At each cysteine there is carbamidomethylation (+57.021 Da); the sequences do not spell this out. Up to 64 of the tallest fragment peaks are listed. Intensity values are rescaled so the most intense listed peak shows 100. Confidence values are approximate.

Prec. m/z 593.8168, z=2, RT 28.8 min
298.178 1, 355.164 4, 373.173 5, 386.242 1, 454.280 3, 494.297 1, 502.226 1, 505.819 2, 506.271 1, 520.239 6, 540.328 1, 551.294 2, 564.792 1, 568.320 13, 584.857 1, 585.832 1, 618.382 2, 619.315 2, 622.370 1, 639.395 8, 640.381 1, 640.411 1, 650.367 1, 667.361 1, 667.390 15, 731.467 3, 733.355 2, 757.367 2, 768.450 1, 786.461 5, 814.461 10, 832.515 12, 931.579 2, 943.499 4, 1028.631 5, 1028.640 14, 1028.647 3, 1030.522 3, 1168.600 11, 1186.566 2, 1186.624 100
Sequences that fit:
  RPTVNVFEN(-nh3)K [0.75]
Neutral mass: 1185.619 Da
Peak identities:
1186.62 prec
667.39 b6
568.32 b5
814.46 b7
639.40 a6
520.24 y4
786.46 a7
373.17 y3
355.16 y3-H2O
943.50 b8
1030.52 y9
454.28 b4
619.32 y5
733.36 y6
551.29 b5-NH3
650.37 b6-NH3
540.33 a5
298.18 int. PTV
502.23 y4-H2O

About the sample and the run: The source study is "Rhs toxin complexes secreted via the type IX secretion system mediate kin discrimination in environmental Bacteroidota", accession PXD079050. Source species: Chryseobacterium nematophagum. Conditions of this sample: material: culture supernatant (secreted proteins); genotype: wild type; time: overnight culture; extract: TCA precipitation. Proteolytic enzyme: trypsin. Instrument used: timsTOF HT.